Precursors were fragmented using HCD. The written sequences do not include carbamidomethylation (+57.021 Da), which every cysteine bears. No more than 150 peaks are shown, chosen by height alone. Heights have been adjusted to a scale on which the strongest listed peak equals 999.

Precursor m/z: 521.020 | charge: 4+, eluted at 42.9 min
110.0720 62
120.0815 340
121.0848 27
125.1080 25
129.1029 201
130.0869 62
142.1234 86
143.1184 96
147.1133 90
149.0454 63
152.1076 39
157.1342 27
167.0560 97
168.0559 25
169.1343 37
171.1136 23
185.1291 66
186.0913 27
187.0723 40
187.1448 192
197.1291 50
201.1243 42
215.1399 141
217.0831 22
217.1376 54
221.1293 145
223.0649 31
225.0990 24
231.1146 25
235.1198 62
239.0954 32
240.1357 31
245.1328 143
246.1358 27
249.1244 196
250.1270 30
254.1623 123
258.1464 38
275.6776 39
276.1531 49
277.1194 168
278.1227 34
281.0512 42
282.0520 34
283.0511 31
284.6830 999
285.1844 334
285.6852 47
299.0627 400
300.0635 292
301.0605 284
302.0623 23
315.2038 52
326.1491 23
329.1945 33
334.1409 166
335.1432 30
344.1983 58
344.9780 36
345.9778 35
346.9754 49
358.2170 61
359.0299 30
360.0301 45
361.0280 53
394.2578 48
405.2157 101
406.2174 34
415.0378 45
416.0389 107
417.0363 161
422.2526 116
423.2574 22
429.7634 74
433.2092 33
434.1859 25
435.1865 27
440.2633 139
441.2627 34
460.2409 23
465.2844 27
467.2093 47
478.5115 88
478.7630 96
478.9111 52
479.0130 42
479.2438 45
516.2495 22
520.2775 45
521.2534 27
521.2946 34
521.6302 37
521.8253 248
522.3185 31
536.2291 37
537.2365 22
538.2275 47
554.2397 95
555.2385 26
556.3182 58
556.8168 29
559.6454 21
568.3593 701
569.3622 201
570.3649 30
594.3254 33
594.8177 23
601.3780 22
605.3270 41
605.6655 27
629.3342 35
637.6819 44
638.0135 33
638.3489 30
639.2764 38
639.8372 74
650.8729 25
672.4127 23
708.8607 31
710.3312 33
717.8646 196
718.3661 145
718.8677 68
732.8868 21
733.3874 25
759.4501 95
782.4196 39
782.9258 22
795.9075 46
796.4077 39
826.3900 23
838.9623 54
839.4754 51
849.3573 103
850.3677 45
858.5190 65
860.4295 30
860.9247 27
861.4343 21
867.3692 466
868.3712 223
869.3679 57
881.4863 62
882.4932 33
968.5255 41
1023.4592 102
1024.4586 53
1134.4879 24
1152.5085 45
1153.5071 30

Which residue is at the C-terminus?
K, lysine.

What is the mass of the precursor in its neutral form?
(m/z − 1.00728) × 4 = 2080.051 Da.

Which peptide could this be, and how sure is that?
LTFEGVPMTHSPTDPRPAK (prob. 0.99)

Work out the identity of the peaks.
147.1133 y(1), 315.2038 y(3), 568.3593 y(5), 284.6830 y(5)²⁺, 881.4863 y(8), 968.5255 y(9), 717.8646 y(13)²⁺, 478.9111 y(13)³⁺, 795.9075 y(15)²⁺, 860.4295 y(16)²⁺, 215.1399 b(2), 129.1029 y(1)-H2O, 130.0869 y(1)-NH3, 201.1243 y(2)-NH3, 594.8177 y(11)-H2O²⁺, 708.8607 y(13)-H2O²⁺, 197.1291 b(2)-H2O, 344.1983 b(3)-H2O, 629.3342 b(6)-H2O, 187.1448 a(2), 326.1491 internal THS, 334.1409 internal FEG, 422.2526 internal PRPA, 433.2092 internal FEGV, 435.1865 internal TFEG, 467.2093 internal PMTH, 554.2397 internal PMTHS, 110.0720 imm. H, 120.0815 imm. F, 121.0848 imm. F isotope, 285.1844 y(5)²⁺ isotope, 285.6852 y(5)²⁺ 2nd isotope, 335.1432 internal FEG isotope, 423.2574 internal PRPA isotope, 479.2438 y(13)³⁺ isotope, 555.2385 internal PMTHS isotope, 569.3622 y(5) isotope, 570.3649 y(5) 2nd isotope, 718.3661 y(13)²⁺ isotope, 718.8677 y(13)²⁺ 2nd isotope, 796.4077 y(15)²⁺ isotope, 860.9247 y(16)²⁺ isotope, 882.4932 y(8) isotope